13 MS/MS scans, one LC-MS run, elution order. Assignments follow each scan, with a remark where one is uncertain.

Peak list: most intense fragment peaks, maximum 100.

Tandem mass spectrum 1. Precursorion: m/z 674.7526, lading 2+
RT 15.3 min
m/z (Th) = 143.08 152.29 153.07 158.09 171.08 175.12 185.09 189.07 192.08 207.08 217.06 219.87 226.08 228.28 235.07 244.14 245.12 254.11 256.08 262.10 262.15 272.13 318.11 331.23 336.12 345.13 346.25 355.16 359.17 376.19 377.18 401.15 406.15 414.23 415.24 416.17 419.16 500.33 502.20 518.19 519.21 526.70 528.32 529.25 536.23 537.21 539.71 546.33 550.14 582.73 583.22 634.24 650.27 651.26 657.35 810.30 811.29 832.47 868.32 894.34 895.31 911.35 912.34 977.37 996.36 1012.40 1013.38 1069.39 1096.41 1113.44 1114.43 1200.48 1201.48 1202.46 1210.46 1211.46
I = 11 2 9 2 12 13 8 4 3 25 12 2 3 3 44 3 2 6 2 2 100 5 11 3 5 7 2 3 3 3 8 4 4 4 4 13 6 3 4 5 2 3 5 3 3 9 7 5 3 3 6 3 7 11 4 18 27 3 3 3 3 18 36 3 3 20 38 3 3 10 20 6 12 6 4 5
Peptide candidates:
* M[Oxidation]STTTC[Carbamidomethyl]NC[Carbamidomethyl]N[Deamidated]SR (0.98)
PTMs: oxidation on M1, carbamidomethylation on C6, carbamidomethylation on C8 and deamidation on N9
Chemical formula: C47H81N17O23S3
Cleavages seen: 10 of 10
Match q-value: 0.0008
Residues the ladder does not order: none
Fragment assignments: 158.09 (y1-NH3), 171.08 (b2-CH4SO), 175.12 (y1), 207.08 (a2), 217.06 (b2-H2O), 235.07 (b2), 244.14 (y2-H2O), 245.12 (y2-NH3), 262.15 (y2), 272.13 (b3-CH4SO), 318.11 (b3-H2O), 336.12 (b3), 359.17 (y3-H2O), 377.18 (y3), 406.15 (y6 2+), 419.16 (b4-H2O), 519.21 (y4-H2O), 537.21 (y4), 634.24 (y5-NH3), 651.26 (y5), 811.29 (y6), 894.34 (y7-H2O), 895.31 (y7-NH3), 912.34 (y7), 996.36 (y8-NH3), 1013.38 (y8), 1096.41 (y9-H2O), 1114.43 (y9), 1201.48 (y10)

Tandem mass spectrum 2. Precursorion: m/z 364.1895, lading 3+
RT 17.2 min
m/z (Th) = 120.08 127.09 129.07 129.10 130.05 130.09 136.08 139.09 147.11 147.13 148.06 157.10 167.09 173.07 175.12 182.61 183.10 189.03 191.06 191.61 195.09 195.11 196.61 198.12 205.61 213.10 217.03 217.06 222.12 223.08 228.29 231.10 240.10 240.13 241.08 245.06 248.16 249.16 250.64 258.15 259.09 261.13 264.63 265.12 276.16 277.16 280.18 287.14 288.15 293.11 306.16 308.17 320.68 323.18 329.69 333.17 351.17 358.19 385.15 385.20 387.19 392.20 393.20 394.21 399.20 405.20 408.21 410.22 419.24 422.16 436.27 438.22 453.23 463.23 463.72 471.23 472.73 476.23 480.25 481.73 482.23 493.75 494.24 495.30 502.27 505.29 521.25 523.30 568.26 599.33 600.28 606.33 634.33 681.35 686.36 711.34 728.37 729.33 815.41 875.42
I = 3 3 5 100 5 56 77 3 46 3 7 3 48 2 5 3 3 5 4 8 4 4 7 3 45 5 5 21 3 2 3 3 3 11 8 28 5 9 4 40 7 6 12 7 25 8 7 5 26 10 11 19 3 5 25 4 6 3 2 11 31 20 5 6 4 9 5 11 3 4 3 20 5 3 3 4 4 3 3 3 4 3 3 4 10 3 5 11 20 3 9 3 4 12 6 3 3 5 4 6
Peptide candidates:
* SKH[Carbamidomethyl]LYEEK (0.75)
* none of these (0.25)
Fragment assignments: 129.10 (y1-H2O), 130.09 (y1-NH3), 136.08 (imm(Y)), 147.11 (y1), 196.61 (b3-H2O 2+), 198.12 (b2-H2O), 205.61 (b3 2+), 231.10 (EE-CO internal), 241.08 (EE-H2O internal), 249.16 (LY-CO internal), 258.15 (y2-H2O), 259.09 (EE internal), 265.12 (YE-CO internal), 276.16 (y2), 277.16 (LY internal), 280.18 (H[Carbamidomethyl]L-CO internal), 293.11 (YE internal), 308.17 (H[Carbamidomethyl]L internal), 323.18 (KH[Carbamidomethyl] internal), 358.19 (precursor-H2O 3+), 387.19 (y3-H2O), 392.20 (b3-H2O), 399.20 (b6-H2O 2+), 405.20 (y3), 408.21 (b6 2+), 410.22 (b3), 422.16 (YEE internal), 436.27 (KH[Carbamidomethyl]L internal), 438.22 (y6 2+), 463.72 (b7-H2O 2+), 471.23 (H[Carbamidomethyl]LY internal), 472.73 (b7 2+), 493.75 (y7-NH3 2+), 495.30 (a4), 502.27 (y7 2+), 505.29 (b4-H2O), 523.30 (b4), 568.26 (y4), 599.33 (KH[Carbamidomethyl]LY internal), 600.28 (H[Carbamidomethyl]LYE internal), 681.35 (y5), 686.36 (b5), 815.41 (b6), 875.42 (y6)

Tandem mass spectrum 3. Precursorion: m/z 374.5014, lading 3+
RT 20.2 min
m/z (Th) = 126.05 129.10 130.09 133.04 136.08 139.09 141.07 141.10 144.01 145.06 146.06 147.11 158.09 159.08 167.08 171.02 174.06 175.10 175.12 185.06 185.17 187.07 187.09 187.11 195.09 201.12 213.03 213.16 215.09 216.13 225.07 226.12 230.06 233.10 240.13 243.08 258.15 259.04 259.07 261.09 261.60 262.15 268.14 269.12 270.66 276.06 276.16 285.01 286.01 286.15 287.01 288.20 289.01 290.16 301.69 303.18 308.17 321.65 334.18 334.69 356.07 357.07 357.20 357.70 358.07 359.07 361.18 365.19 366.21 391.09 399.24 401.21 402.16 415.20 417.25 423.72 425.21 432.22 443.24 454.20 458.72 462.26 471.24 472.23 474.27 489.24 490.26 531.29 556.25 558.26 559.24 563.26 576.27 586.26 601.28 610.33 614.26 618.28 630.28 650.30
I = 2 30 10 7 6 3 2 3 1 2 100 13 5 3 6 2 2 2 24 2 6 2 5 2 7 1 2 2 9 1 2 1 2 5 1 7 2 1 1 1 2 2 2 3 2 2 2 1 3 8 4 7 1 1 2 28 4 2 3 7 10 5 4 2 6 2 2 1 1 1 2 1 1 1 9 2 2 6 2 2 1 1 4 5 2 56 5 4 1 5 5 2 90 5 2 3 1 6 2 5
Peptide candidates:
* C[Carbamidomethyl]DDEK[Carbamidomethyl]ELR (0.40)
* none of these (0.60)
Fragment assignments: 133.04 (a1), 158.09 (y1-NH3), 175.12 (y1), 276.06 (b2), 288.20 (y2), 301.69 (y4 2+), 357.20 (y5-H2O 2+), 366.21 (y5 2+), 391.09 (b3), 399.24 (y3-H2O), 415.20 (y6-NH3 2+), 417.25 (y3), 423.72 (y6 2+), 472.23 (y7-H2O 2+)

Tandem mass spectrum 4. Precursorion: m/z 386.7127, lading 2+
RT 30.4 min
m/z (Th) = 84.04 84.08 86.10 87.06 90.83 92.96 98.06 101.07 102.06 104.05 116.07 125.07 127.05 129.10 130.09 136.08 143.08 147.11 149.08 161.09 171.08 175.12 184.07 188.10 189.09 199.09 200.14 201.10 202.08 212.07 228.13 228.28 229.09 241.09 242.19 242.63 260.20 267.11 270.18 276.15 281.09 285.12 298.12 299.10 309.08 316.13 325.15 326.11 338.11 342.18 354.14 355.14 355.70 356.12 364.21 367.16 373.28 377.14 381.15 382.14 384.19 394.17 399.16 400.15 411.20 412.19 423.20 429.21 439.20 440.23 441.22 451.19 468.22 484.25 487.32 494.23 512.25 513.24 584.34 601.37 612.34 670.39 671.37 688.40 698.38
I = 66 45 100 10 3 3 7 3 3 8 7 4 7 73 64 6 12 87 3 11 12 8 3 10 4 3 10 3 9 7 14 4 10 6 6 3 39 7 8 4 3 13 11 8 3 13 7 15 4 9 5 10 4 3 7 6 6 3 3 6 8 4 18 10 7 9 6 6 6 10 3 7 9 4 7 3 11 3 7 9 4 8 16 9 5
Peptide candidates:
* TSN[Ammonia-loss]NIIK (0.50)
* TSNN[Ammonia-loss]IIK (0.20)
* none of these (0.30)
Too few site-determining ions to place the modification firmly.
Fragment assignments for the leading candidate: 84.08 (imm(K-NH3)), 86.10 (imm(L/I)), 87.06 (imm(N)), 129.10 (y1-H2O), 130.09 (y1-NH3), 147.11 (y1), 161.09 (a2), 171.08 (b2-H2O), 189.09 (b2), 242.19 (y2-H2O), 260.20 (y2), 281.09 (SN[Ammonia-loss]N-H2O internal), 299.10 (SN[Ammonia-loss]N internal), 325.15 (N[Ammonia-loss]NI internal), 373.28 (y3), 382.14 (b4-H2O), 487.32 (y4), 584.34 (y5), 671.37 (y6)

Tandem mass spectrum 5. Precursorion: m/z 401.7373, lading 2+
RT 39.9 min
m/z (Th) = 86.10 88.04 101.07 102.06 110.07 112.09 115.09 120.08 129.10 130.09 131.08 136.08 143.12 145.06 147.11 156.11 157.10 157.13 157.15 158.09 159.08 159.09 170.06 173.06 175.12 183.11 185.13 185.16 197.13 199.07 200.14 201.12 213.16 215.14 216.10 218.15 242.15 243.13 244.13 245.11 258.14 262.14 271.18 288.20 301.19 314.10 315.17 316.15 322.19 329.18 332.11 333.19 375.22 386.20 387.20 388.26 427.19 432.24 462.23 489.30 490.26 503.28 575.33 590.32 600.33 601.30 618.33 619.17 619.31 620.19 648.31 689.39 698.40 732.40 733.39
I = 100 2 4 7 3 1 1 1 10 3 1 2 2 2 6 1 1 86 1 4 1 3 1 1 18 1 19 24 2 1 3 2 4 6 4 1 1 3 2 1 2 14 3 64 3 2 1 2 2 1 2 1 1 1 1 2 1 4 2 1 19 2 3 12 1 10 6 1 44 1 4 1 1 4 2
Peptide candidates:
* LVSAGIN[Deamidated]K (0.98)
PTMs: deamidation on N7
Chemical formula: C35H63N9O12
Cleavages seen: 7 of 7
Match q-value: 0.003
Residues the ladder does not order: none
Fragment assignments: 86.10 (imm(L/I)), 129.10 (y1-H2O), 130.09 (y1-NH3), 147.11 (y1), 185.16 (a2), 213.16 (b2), 216.10 (SAG internal), 242.15 (AGI internal), 244.13 (y2-H2O), 245.11 (y2-NH3), 258.14 (VSA internal), 262.14 (y2), 315.17 (VSAG internal), 329.18 (SAGI internal), 375.22 (y3), 432.24 (y4), 503.28 (y5), 590.32 (y6), 689.39 (y7)

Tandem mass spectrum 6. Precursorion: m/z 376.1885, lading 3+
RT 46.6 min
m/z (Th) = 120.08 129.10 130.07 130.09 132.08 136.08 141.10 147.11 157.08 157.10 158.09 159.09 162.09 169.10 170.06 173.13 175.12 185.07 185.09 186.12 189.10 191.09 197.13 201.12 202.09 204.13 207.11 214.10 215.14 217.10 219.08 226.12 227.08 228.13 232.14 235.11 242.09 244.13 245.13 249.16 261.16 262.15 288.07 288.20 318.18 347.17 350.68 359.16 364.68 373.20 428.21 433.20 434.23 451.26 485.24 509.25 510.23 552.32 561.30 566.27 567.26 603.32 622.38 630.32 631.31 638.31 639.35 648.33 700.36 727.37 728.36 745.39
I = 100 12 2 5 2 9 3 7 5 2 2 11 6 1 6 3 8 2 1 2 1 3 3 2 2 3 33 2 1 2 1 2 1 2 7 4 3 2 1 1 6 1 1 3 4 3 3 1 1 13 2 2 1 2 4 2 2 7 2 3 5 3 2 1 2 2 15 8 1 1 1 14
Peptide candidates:
* FSFPSK[Carbamidomethyl]DNK (0.60)
* FSFPSKD[Carbamidomethyl]NK (0.15)
* none of these (0.25)
Too few site-determining ions to place the modification firmly.
Fragment assignments for the leading candidate: 120.08 (imm(F)), 129.10 (y1-H2O), 130.09 (y1-NH3), 147.11 (y1), 157.10 (PS-CO internal), 185.09 (PS internal), 207.11 (a2), 217.10 (b2-H2O), 235.11 (b2), 244.13 (y2-NH3), 245.13 (FP internal), 261.16 (y2), 359.16 (y3-NH3), 364.68 (y6-NH3 2+), 373.20 (y6 2+), 485.24 (PSK[Carbamidomethyl]D internal), 561.30 (y4), 630.32 (y5-H2O), 631.31 (y5-NH3), 648.33 (y5), 727.37 (y6-H2O), 728.36 (y6-NH3), 745.39 (y6)

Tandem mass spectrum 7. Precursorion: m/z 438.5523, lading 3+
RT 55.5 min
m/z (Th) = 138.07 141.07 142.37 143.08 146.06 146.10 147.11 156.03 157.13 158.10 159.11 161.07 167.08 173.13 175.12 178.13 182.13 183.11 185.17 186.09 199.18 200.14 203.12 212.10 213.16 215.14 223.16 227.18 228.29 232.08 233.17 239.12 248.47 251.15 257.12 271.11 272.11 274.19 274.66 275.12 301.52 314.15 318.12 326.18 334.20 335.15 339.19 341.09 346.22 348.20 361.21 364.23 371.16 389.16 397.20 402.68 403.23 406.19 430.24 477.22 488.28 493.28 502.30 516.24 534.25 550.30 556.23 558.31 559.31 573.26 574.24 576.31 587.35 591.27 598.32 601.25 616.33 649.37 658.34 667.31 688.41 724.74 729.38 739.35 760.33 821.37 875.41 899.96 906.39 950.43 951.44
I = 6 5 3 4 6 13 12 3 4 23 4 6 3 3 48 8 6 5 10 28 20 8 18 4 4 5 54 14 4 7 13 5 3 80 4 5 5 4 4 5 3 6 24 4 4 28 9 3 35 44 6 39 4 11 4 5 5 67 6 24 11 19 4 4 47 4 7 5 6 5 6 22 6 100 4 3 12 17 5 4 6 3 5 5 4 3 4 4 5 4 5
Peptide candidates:
* HLIET[Dehydrated]FGGAAC[Carbamidomethyl]R (0.90)
PTMs: dehydration on T5 and carbamidomethylation on C11
Chemical formula: C57H88N18O16S
Cleavages seen: 10 of 11
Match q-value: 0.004
Source protein: Egg-specific protein (693022, Q17219)
Organism: Bombyx mori
Residues the ladder does not order: H1-L2
Fragment assignments: 143.08 (AA internal), 158.10 (y1-NH3), 175.12 (y1), 199.18 (LI-CO internal), 223.16 (a2), 227.18 (LI internal), 232.08 (AC[Carbamidomethyl] internal), 239.12 (y4 2+), 251.15 (b2), 257.12 (GGAA internal), 318.12 (y2-NH3), 335.15 (y2), 346.22 (b3-H2O), 364.23 (b3), 389.16 (y3-NH3), 406.19 (y3), 477.22 (y4), 493.28 (b4), 534.25 (y5), 558.31 (b5-H2O), 574.24 (y6-NH3), 576.31 (b5), 591.27 (y6), 821.37 (y8)

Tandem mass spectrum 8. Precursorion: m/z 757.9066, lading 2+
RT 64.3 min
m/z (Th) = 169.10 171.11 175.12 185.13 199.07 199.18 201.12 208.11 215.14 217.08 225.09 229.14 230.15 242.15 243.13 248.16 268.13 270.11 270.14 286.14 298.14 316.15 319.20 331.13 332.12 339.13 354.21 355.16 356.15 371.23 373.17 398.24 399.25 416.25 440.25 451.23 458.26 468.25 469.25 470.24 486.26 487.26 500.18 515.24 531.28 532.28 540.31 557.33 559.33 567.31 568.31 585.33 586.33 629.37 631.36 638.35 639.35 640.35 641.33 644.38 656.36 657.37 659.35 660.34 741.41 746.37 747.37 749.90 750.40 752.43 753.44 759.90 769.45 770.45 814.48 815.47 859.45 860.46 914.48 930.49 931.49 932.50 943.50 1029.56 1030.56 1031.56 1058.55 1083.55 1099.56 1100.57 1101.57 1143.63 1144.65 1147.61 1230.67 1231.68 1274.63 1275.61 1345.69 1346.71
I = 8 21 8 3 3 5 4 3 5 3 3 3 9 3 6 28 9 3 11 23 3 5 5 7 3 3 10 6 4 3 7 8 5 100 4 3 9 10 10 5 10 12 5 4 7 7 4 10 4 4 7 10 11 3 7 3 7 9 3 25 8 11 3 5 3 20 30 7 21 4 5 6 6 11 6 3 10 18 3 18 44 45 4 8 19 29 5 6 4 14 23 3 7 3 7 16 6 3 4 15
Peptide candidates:
* [Acetyl]-KDSLVAISQDPATK (0.90)
PTMs: acetylation on the N-terminus
Chemical formula: C65H111N17O24
Cleavages seen: 11 of 13
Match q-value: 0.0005
Residues the ladder does not order: S8-Q9, T13-K14
Fragment assignments: 171.11 (b1), 230.15 (y2-H2O), 248.16 (y2), 268.13 (b2-H2O), 270.14 (PAT internal), 286.14 (b2), 298.14 (DSL-H2O internal), 316.15 (DSL internal), 319.20 (y3), 331.13 (SQD internal), 355.16 (b3-H2O), 356.15 (b3-NH3), 371.23 (SLVA internal), 373.17 (b3), 398.24 (y4-H2O), 416.25 (y4), 458.26 (a4), 468.25 (b4-H2O), 486.26 (b4), 531.28 (y5), 557.33 (a5), 567.31 (b5-H2O), 585.33 (b5), 638.35 (b6-H2O), 641.33 (y6-H2O), 656.36 (b6), 746.37 (y7), 752.43 (b7-NH3), 769.45 (b7), 859.45 (y8), 930.49 (y9), 1029.56 (y10), 1099.56 (b10)

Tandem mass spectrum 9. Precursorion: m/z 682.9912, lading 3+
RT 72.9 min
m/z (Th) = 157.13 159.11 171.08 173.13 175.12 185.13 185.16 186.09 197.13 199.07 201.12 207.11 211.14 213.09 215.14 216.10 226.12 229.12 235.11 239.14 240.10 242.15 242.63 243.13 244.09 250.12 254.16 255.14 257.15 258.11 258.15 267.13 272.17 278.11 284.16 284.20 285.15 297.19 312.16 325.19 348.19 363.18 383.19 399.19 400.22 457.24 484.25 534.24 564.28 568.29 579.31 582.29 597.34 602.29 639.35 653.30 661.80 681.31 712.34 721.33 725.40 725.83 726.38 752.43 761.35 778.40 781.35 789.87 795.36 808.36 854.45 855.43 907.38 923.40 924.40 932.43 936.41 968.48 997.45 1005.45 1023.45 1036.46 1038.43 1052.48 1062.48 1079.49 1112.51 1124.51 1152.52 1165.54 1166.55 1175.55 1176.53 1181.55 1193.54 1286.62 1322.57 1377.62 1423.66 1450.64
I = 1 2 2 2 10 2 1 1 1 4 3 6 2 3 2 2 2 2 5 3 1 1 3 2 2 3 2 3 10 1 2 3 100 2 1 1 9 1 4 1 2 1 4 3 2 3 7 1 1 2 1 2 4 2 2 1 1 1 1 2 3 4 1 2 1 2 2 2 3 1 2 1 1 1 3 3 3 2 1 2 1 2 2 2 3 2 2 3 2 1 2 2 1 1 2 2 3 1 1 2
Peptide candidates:
* [Acetyl]-LENPQHGNFNEQLPDPR (0.85)
* none of these (0.15)
PTMs: acetylation on the N-terminus
Chemical formula: C88H131N27O30
Cleavages seen: 12 of 16
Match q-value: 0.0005
Residues the ladder does not order: L1-E2, P4-Q5, G7-N8, P14-D15
Fragment assignments: 175.12 (y1), 211.14 (LP internal), 213.09 (PD internal), 216.10 (EN-CO internal), 226.12 (PQ internal), 240.10 (EQ-H2O internal), 242.15 (QL internal), 242.63 (y4 2+), 244.09 (EN internal), 254.16 (y2-H2O), 255.14 (y2-NH3), 257.15 (a2), 258.11 (EQ internal), 267.13 (b2-H2O), 272.17 (y2), 285.15 (b2), 363.18 (PQH internal), 399.19 (b3), 484.25 (y4), 534.24 (PQHGN internal), 597.34 (y5), 661.80 (b11 2+), 681.31 (PQHGNF internal), 712.34 (y12 2+), 725.40 (y6), 725.83 (b12 2+), 761.35 (b6), 854.45 (y7), 932.43 (b8), 968.48 (y8), 1062.48 (b9-NH3), 1079.49 (b9), 1165.54 (a10), 1166.55 (a10 M+1), 1193.54 (b10), 1286.62 (y11), 1322.57 (b11), 1423.66 (y12), 1450.64 (b12)

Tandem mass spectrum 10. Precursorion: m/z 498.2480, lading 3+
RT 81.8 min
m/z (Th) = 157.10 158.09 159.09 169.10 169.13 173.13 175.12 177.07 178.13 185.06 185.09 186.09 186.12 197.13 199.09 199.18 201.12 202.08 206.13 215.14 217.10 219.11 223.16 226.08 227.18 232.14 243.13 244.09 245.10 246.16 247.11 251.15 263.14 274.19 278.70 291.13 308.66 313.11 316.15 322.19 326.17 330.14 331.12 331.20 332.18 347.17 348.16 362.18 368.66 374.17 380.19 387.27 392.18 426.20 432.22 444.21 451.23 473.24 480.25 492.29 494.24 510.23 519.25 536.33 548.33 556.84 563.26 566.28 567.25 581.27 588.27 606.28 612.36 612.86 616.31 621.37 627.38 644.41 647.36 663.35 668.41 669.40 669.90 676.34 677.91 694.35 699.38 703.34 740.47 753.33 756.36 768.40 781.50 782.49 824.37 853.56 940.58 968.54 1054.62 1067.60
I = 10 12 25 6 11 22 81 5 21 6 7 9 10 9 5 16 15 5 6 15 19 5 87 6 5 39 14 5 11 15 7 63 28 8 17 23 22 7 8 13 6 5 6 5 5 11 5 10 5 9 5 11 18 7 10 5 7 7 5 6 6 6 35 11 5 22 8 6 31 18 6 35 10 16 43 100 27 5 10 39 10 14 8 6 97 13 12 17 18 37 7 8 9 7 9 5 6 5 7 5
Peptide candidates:
* [Delta:H(2)C(2)]-TYTVDIASPSGEAR (0.85)
* none of these (0.15)
PTMs: an acetaldehyde adduct on the N-terminus
Cleavages seen: 9 of 13
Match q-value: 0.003
Residues the ladder does not order: T1-Y2, V4-D5, I6-A7, G11-E12
Fragment assignments: 158.09 (y1-NH3), 175.12 (y1), 246.16 (y2), 263.14 (a2), 291.13 (b2), 308.66 (y6 2+), 316.15 (TVD internal), 374.17 (b3-H2O), 392.18 (b3), 432.22 (y4), 473.24 (b4-H2O), 519.25 (y5), 588.27 (b5-H2O), 606.28 (b5), 616.31 (y6), 703.34 (y7), 756.36 (y8-H2O)

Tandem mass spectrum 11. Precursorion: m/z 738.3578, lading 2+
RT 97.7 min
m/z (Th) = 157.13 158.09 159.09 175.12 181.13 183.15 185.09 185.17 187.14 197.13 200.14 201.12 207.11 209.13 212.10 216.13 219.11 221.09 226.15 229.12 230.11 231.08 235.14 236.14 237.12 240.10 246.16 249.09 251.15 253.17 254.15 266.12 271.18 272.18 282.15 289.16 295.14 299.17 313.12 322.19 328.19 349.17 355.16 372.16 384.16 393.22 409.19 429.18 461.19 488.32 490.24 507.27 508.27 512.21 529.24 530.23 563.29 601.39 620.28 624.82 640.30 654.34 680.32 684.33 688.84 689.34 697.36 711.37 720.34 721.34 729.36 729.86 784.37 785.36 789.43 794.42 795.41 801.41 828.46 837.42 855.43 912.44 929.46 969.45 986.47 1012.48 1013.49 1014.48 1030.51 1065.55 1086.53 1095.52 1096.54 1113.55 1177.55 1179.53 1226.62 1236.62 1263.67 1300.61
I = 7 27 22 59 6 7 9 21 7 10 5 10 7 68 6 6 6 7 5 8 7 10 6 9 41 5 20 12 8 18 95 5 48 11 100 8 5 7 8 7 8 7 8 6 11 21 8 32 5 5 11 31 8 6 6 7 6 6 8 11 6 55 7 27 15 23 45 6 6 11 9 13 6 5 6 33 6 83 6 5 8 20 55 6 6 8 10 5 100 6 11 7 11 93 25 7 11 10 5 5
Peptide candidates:
* [Carbamidomethyl]-QIM[Oxidation]TQFFNFAR (0.55)
* none of these (0.45)
Fragment assignments: 158.09 (a1), 175.12 (y1), 212.10 (TQ-H2O internal), 219.11 (FA internal), 221.09 (M[Oxidation]T-CO internal), 230.11 (TQ internal), 231.08 (M[Oxidation]T-H2O internal), 246.16 (y2), 249.09 (M[Oxidation]T internal), 271.18 (a2), 282.15 (b2-NH3), 299.17 (b2), 393.22 (y3), 409.19 (FFN internal), 429.18 (b3-NH3), 490.24 (y4-NH3), 507.27 (y4), 529.24 (b4-H2O), 530.23 (b4-NH3), 654.34 (y5), 729.36 (precursor-H2O 2+), 729.86 (precursor-H2O 2+ M+1), 784.37 (y6-NH3), 801.41 (y6), 912.44 (y7-NH3), 929.46 (y7), 969.45 (b7), 1013.49 (y8-NH3), 1030.51 (y8), 1113.55 (y9-CH4SO), 1177.55 (y9)

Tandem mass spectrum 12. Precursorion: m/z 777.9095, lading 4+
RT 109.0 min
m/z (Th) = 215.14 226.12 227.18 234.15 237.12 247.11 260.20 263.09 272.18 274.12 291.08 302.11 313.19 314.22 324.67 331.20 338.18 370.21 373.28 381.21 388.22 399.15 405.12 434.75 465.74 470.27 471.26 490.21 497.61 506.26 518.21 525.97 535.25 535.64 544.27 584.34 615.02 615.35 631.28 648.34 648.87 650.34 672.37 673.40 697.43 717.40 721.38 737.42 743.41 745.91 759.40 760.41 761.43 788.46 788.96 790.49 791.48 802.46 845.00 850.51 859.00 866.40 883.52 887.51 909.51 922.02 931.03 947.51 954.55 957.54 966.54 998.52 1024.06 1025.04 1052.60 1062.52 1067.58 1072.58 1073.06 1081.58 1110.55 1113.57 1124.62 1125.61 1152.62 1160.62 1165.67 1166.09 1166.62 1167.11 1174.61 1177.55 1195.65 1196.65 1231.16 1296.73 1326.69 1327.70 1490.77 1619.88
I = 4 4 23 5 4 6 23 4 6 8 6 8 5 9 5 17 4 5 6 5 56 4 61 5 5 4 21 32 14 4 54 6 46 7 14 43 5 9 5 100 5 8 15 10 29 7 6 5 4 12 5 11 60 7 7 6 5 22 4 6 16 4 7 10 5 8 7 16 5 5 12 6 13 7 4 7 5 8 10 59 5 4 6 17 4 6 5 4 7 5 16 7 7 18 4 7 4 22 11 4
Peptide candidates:
* DDK[Carbamidomethyl]KKPVALLMHGLLGSADDWLLM[Oxidation]GPSK (0.35)
* DDKK[Carbamidomethyl]KPVALLMHGLLGSADDWLLM[Oxidation]GPSK (0.30)
* none of these (0.35)
Too few site-determining ions to place the modification firmly.
Fragment assignments for the leading candidate: 227.18 (LL internal), 234.15 (y2), 302.11 (DW internal), 313.19 (y3-H2O), 314.22 (K[Carbamidomethyl]K internal), 324.67 (y6 2+), 331.20 (y3), 370.21 (y4-H2O), 388.22 (y4), 399.15 (b3-NH3), 434.75 (b7 2+), 465.74 (y8-NH3 2+), 470.27 (b8 2+), 471.26 (y5-CH4SO), 497.61 (b13 3+), 535.25 (y5), 544.27 (b4), 584.34 (y6-CH4SO), 648.34 (y6), 648.87 (b11 2+), 672.37 (b5), 697.43 (y7-CH4SO), 717.40 (b12 2+), 721.38 (b20 3+), 743.41 (y7-H2O), 745.91 (b13 2+), 761.43 (y7), 802.46 (b14 2+), 859.00 (b15 2+), 887.51 (b16 2+), 922.02 (b17-H2O 2+), 931.03 (b17 2+), 947.51 (y8), 957.54 (b18-H2O 2+), 966.54 (b18 2+), 1024.06 (b19 2+), 1052.60 (b9), 1062.52 (y9), 1072.58 (b20-H2O 2+), 1073.06 (b20-NH3 2+), 1081.58 (b20 2+), 1113.57 (y10-CH4SO), 1166.09 (b21-NH3 2+), 1174.61 (b21 2+), 1177.55 (y10), 1231.16 (b22 2+), 1296.73 (b11)

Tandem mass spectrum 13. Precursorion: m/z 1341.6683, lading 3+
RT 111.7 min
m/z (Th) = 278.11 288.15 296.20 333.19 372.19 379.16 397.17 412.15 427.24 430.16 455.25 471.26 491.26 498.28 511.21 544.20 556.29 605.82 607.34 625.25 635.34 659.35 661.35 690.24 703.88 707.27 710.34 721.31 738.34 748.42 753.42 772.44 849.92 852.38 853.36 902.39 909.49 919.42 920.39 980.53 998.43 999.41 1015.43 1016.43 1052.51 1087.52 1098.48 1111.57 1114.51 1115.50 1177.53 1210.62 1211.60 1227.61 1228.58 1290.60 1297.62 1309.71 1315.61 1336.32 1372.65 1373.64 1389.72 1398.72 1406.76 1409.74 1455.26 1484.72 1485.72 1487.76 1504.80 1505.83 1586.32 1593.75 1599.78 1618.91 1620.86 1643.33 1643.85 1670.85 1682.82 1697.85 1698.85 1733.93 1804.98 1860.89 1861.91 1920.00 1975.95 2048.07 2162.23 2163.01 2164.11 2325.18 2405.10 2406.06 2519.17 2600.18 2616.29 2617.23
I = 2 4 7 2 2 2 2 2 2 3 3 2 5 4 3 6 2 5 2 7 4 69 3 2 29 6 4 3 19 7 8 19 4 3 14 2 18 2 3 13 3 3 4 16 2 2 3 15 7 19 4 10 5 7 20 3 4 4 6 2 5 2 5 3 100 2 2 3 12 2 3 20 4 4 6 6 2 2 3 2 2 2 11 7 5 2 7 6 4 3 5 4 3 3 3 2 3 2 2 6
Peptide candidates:
* HVC[Carbamidomethyl]NNLN[Deamidated]YVISGINVYNQDADIVPVVMAHLPAGTSAR (0.85)
* none of these (0.15)
PTMs: carbamidomethylation on C3 and deamidation on N7
Chemical formula: C175H276N50O55S2
Cleavages seen: 30 of 36
Source protein: Egg-specific protein (693022, Q17219)
Organism: Bombyx mori
Residues the ladder does not order: H1-C3, P31-A32, G33-T34, S35-R37
Fragment assignments: 278.11 (YN internal), 296.20 (VPV internal), 333.19 (y3), 372.19 (SGIN internal), 379.16 (b3-H2O), 397.17 (b3), 427.24 (PVVM internal), 430.16 (QDAD internal), 455.25 (y9 2+), 491.26 (y5), 498.28 (PVVMA internal), 511.21 (b4), 556.29 (y11 2+), 605.82 (y12 2+), 625.25 (b5), 635.34 (PVVMAH internal), 659.35 (y7), 703.88 (y14 2+), 710.34 (a6), 721.31 (b6-NH3), 738.34 (b6), 753.42 (y15 2+), 772.44 (y8), 849.92 (b15 2+), 853.36 (b7), 909.49 (y9), 980.53 (y10), 998.43 (b8-H2O), 999.41 (b8-NH3), 1016.43 (b8), 1052.51 (b18 2+), 1098.48 (b9-NH3), 1111.57 (y11), 1115.50 (b9), 1210.62 (y12), 1228.58 (b10), 1297.62 (b11-H2O), 1309.71 (y13), 1315.61 (b11), 1372.65 (b12), 1389.72 (y14-NH3), 1406.76 (y14), 1485.72 (b13), 1505.83 (y15), 1599.78 (b14), 1618.91 (y16), 1643.33 (y31 2+), 1682.82 (b30 2+), 1698.85 (b15), 1733.93 (y17), 1804.98 (y18), 1861.91 (b16), 1920.00 (y19), 1975.95 (b17), 2048.07 (y20), 2325.18 (y22), 2405.10 (b21), 2617.23 (b23)

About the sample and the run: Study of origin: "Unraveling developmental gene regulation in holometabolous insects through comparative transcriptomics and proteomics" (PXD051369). Sample origin: Bombyx mori. Sample conditions: material: whole animal; time: egg, freshly laid (white); stage: egg. The digest was prepared with trypsin. Spectra were acquired by HCD fragmentation; the instrument was Orbitrap Exploris 480.